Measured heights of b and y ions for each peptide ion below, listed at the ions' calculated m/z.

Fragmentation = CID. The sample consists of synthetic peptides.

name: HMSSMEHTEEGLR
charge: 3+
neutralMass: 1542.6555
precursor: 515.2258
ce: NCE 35
x: [175.119, 269.107, 288.203, 345.224, 352.682, 356.139, 421.212, 443.171, 471.184, 474.267, 485.733, 535.705, 551.253, 574.211, 594.769, 600.226, 603.310, 628.737, 638.285, 685.279, 703.254, 704.357, 841.416, 970.459]
rel: [4, 35, 1, 11, 1, 3, 46, 3, 23, 15, 3, 4, 3, 4, 8, 8, 25, 3, 100, 13, 72, 97, 8, 3]
ion: ["y(1)", "b(2)", "y(2)", "y(3)", "y(6)^2+", "b(3)", "y(7)^2+", "b(4)", "b(8)^2+", "y(4)", "y(8)^2+", "b(9)^2+", "y(9)^2+", "b(5)", "y(10)^2+", "b(10)^2+", "y(5)", "b(11)^2+", "y(11)^2+", "b(12)^2+", "b(6)", "y(6)", "y(7)", "y(8)"]

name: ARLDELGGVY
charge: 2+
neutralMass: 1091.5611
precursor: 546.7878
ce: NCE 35
x: [182.081, 281.150, 338.171, 395.193, 406.717, 456.257, 508.277, 585.299, 637.319, 698.383, 755.405, 812.426, 865.430, 911.495]
rel: [31, 5, 2, 6, 6, 100, 4, 5, 1, 13, 7, 23, 2, 90]
ion: ["y(1)", "y(2)", "y(3)", "y(4)", "b(8)^2+", "b(4)", "y(5)", "b(5)", "y(6)", "b(6)", "b(7)", "b(8)", "y(8)", "b(9)"]

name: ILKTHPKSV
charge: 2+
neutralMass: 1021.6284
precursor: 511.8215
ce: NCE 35
x: [205.118, 227.175, 297.192, 333.213, 334.690, 355.270, 398.737, 409.766, 430.266, 453.282, 455.279, 456.318, 567.325, 593.377, 668.373, 690.430, 796.468, 818.525, 909.552]
rel: [14, 17, 3, 6, 1, 7, 68, 80, 100, 23, 37, 11, 13, 89, 45, 3, 69, 23, 7]
ion: ["y(2)", "b(2)", "b(5)^2+", "y(3)", "y(6)^2+", "b(3)", "y(7)^2+", "b(7)^2+", "y(4)", "b(8)^2+", "y(8)^2+", "b(4)", "y(5)", "b(5)", "y(6)", "b(6)", "y(7)", "b(7)", "y(8)"]

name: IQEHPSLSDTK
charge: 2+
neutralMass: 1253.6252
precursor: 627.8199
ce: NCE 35
x: [242.150, 248.160, 363.187, 371.193, 442.727, 450.219, 507.249, 508.251, 554.767, 563.304, 571.278, 605.304, 650.336, 692.336, 747.388, 805.420, 884.447, 892.452, 1007.479, 1013.490, 1108.527]
rel: [9, 35, 2, 8, 3, 6, 9, 31, 2, 8, 12, 28, 7, 3, 97, 6, 28, 3, 100, 37, 8]
ion: ["b(2)", "y(2)", "y(3)", "b(3)", "y(8)^2+", "y(4)", "y(9)^2+", "b(4)", "b(10)^2+", "y(5)", "y(10)^2+", "b(5)", "y(6)", "b(6)", "y(7)", "b(7)", "y(8)", "b(8)", "b(9)", "y(9)", "b(10)"]

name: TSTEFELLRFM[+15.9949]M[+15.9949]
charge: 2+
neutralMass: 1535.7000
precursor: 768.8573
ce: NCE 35
x: [313.089, 419.177, 460.157, 539.282, 559.772, 566.246, 612.817, 616.258, 624.294, 674.817, 686.334, 695.288, 718.333, 729.342, 808.372, 842.426, 921.456, 971.469, 1077.557, 1118.537, 1224.626, 1247.580, 1348.628, 1371.661]
rel: [14, 3, 47, 3, 3, 3, 1, 100, 1, 9, 9, 7, 2, 44, 11, 23, 23, 23, 89, 17, 27, 3, 1, 15]
ion: ["y(2)", "b(4)", "y(3)", "b(9)^2+", "y(8)^2+", "b(5)", "b(10)^2+", "y(4)", "y(9)^2+", "y(10)^2+", "b(11)^2+", "b(6)", "y(11)^2+", "y(5)", "b(7)", "y(6)", "b(8)", "y(7)", "b(9)", "y(8)", "b(10)", "y(9)", "y(10)", "b(11)"]

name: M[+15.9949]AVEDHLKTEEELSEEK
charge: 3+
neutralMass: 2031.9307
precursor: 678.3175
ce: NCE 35
x: [219.080, 276.155, 303.161, 318.148, 367.682, 405.198, 406.684, 432.203, 447.191, 470.731, 492.230, 496.725, 521.255, 547.248, 562.218, 585.777, 605.314, 611.296, 650.298, 667.838, 699.277, 714.819, 734.357, 736.367, 771.361, 793.881, 812.361, 814.877, 858.402, 863.399, 879.399, 907.936, 940.456, 943.920, 992.442, 1093.490, 1170.546]
rel: [10, 21, 2, 17, 5, 5, 5, 5, 5, 10, 12, 5, 10, 17, 10, 81, 29, 21, 38, 17, 5, 7, 17, 26, 14, 19, 10, 10, 79, 19, 24, 100, 7, 36, 10, 21, 2]
ion: ["b(2)", "y(2)", "y(5)^2+", "b(3)", "y(6)^2+", "y(3)", "b(7)^2+", "y(7)^2+", "b(4)", "b(8)^2+", "y(4)", "y(8)^2+", "b(9)^2+", "y(9)^2+", "b(5)", "b(10)^2+", "y(5)", "y(10)^2+", "b(11)^2+", "y(11)^2+", "b(6)", "b(12)^2+", "y(6)", "y(12)^2+", "b(13)^2+", "y(13)^2+", "b(7)", "b(14)^2+", "y(14)^2+", "y(7)", "b(15)^2+", "y(15)^2+", "b(8)", "b(16)^2+", "y(8)", "y(9)", "b(10)"]

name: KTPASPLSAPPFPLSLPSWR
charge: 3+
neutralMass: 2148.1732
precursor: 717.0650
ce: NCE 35
x: [448.230, 475.769, 478.272, 485.272, 524.295, 545.283, 551.806, 597.830, 600.332, 646.356, 648.859, 658.367, 684.377, 695.409, 702.898, 745.399, 746.414, 782.441, 784.435, 802.956, 832.962, 853.478, 858.483, 876.478, 894.998, 950.531, 955.536, 960.523, 1102.604, 1194.652, 1199.657, 1296.710]
rel: [1, 4, 43, 2, 3, 33, 2, 17, 2, 5, 100, 6, 4, 4, 11, 15, 13, 3, 2, 23, 2, 40, 4, 2, 2, 1, 27, 5, 2, 17, 4, 2]
ion: ["y(3)", "b(10)^2+", "y(8)^2+", "b(5)", "b(11)^2+", "y(4)", "y(9)^2+", "b(12)^2+", "y(10)^2+", "b(13)^2+", "y(11)^2+", "y(5)", "y(12)^2+", "b(7)", "b(14)^2+", "y(6)", "b(15)^2+", "b(8)", "y(14)^2+", "b(16)^2+", "y(15)^2+", "b(9)", "y(7)", "y(16)^2+", "b(18)^2+", "b(10)", "y(8)", "y(18)^2+", "y(9)", "b(12)", "y(10)", "y(11)"]

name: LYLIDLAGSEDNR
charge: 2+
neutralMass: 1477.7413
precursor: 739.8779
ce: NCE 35
x: [277.155, 289.162, 390.239, 404.189, 431.207, 503.323, 533.231, 601.804, 618.350, 620.263, 677.285, 683.336, 731.434, 748.322, 802.471, 859.492, 861.406, 946.524, 976.433, 1075.567, 1089.517, 1190.594, 1202.601, 1304.637]
rel: [14, 9, 16, 5, 1, 7, 11, 11, 32, 24, 100, 7, 39, 41, 39, 19, 22, 5, 37, 4, 19, 7, 13, 2]
ion: ["b(2)", "y(2)", "b(3)", "y(3)", "y(8)^2+", "b(4)", "y(4)", "y(11)^2+", "b(5)", "y(5)", "y(6)", "y(12)^2+", "b(6)", "y(7)", "b(7)", "b(8)", "y(8)", "b(9)", "y(9)", "b(10)", "y(10)", "b(11)", "y(11)", "b(12)"]

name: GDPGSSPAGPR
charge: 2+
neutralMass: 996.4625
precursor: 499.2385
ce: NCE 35
x: [413.214, 584.315, 671.347, 728.369, 825.421]
rel: [100, 4, 1, 1, 1]
ion: ["y(9)^2+", "y(6)", "y(7)", "y(8)", "y(9)"]

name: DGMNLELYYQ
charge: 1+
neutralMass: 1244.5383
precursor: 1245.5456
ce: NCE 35
x: [473.203, 531.223, 586.287, 660.266, 715.330, 773.350, 828.414, 936.413, 942.457, 1073.497, 1099.476, 1130.519]
rel: [1, 2, 7, 5, 5, 21, 3, 77, 3, 1, 100, 2]
ion: ["y(3)", "b(5)", "y(4)", "b(6)", "y(5)", "b(7)", "y(6)", "b(8)", "y(7)", "y(8)", "b(9)", "y(9)"]

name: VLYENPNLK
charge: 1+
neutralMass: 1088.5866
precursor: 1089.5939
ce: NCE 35
x: [374.240, 376.223, 471.293, 505.266, 585.336, 619.309, 714.378, 716.361, 830.404, 877.441, 943.488, 990.525]
rel: [4, 1, 100, 3, 45, 10, 21, 4, 10, 36, 40, 5]
ion: ["y(3)", "b(3)", "y(4)", "b(4)", "y(5)", "b(5)", "y(6)", "b(6)", "b(7)", "y(7)", "b(8)", "y(8)"]

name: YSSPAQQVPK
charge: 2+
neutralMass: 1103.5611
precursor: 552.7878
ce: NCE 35
x: [244.166, 251.103, 338.135, 343.234, 384.224, 427.740, 471.293, 506.225, 599.351, 634.283, 670.388, 762.342, 767.441, 854.473, 861.410, 941.505, 958.463]
rel: [29, 16, 4, 7, 31, 100, 11, 1, 31, 1, 6, 3, 69, 44, 24, 6, 3]
ion: ["y(2)", "b(2)", "b(3)", "y(3)", "y(7)^2+", "y(8)^2+", "y(4)", "b(5)", "y(5)", "b(6)", "y(6)", "b(7)", "y(7)", "y(8)", "b(8)", "y(9)", "b(9)"]

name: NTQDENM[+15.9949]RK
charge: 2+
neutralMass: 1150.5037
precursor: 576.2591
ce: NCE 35
x: [216.098, 450.249, 459.183, 468.714, 503.206, 519.238, 564.292, 693.335, 808.362, 936.420, 1005.405]
rel: [17, 17, 50, 58, 17, 67, 42, 100, 83, 50, 25]
ion: ["b(2)", "y(3)", "b(4)", "y(7)^2+", "b(8)^2+", "y(8)^2+", "y(4)", "y(5)", "y(6)", "y(7)", "b(8)"]

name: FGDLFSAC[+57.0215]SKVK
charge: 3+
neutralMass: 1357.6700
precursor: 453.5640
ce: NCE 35
x: [205.097, 311.173, 320.124, 346.692, 390.208, 433.208, 461.308, 463.742, 520.284, 577.797, 580.277, 606.790, 621.339, 667.309, 692.376, 779.408]
rel: [6, 2, 9, 3, 12, 22, 3, 11, 18, 57, 3, 100, 7, 1, 3, 4]
ion: ["b(2)", "y(5)^2+", "b(3)", "y(6)^2+", "y(7)^2+", "b(4)", "y(4)", "y(8)^2+", "y(9)^2+", "y(10)^2+", "b(5)", "b(11)^2+", "y(5)", "b(6)", "y(6)", "y(7)"]